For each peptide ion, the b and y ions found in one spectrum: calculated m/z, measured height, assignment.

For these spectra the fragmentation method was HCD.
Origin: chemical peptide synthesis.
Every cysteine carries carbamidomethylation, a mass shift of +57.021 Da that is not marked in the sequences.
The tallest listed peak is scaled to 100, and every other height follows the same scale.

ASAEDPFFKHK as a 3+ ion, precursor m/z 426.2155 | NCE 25
* 147.113,7 <y(1)>
* 159.076,36 <b(2)>
* 284.172,10 <y(2)>
* 359.156,2 <b(4)>
* 402.232,65 <y(6)^2>
* 412.267,3 <y(3)>
* 459.745,23 <y(7)^2>
* 474.183,3 <b(5)>
* 524.267,24 <y(8)^2>
* 559.335,9 <y(4)>
* 559.785,100 <y(9)^2>
* 603.301,85 <y(10)^2>
* 706.404,6 <y(5)>
* 803.456,32 <y(6)>
* 918.483,10 <y(7)>
* 1047.526,3 <y(8)>

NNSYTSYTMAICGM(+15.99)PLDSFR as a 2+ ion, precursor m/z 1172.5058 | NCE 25
* 175.119,6 <y(1)>
* 229.093,12 <b(2)>
* 316.125,11 <b(3)>
* 322.187,4 <y(2)>
* 409.219,17 <y(3)>
* 479.188,4 <b(4)>
* 524.246,11 <y(4)>
* 580.236,10 <b(5)>
* 734.383,70 <y(6)>
* 830.332,4 <b(7)>
* 931.379,5 <b(8)>
* 938.440,37 <y(8)>
* 1058.463,4 <y(18)^2>
* 1098.471,100 <y(9)>
* 1115.484,4 <y(19)^2>
* 1133.457,17 <b(10)>
* 1211.555,40 <y(10)>
* 1246.541,12 <b(11)>
* 1282.592,55 <y(11)>
* 1413.632,22 <y(12)>
* 1514.680,29 <y(13)>
* 1764.775,6 <y(15)>

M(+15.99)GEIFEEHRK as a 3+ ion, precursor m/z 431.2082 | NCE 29
* 147.113,11 <y(1)>
* 205.064,13 <b(2)>
* 220.640,24 <y(3)^2>
* 285.161,17 <y(4)^2>
* 303.214,12 <y(2)>
* 334.107,9 <b(3)>
* 349.683,14 <y(5)^2>
* 423.217,100 <y(6)^2>
* 440.273,48 <y(3)>
* 447.191,2 <b(4)>
* 479.759,51 <y(7)^2>
* 544.280,12 <y(8)^2>
* 569.315,43 <y(4)>
* 572.791,41 <y(9)^2>
* 698.358,40 <y(5)>
* 845.426,31 <y(6)>
* 958.510,2 <y(7)>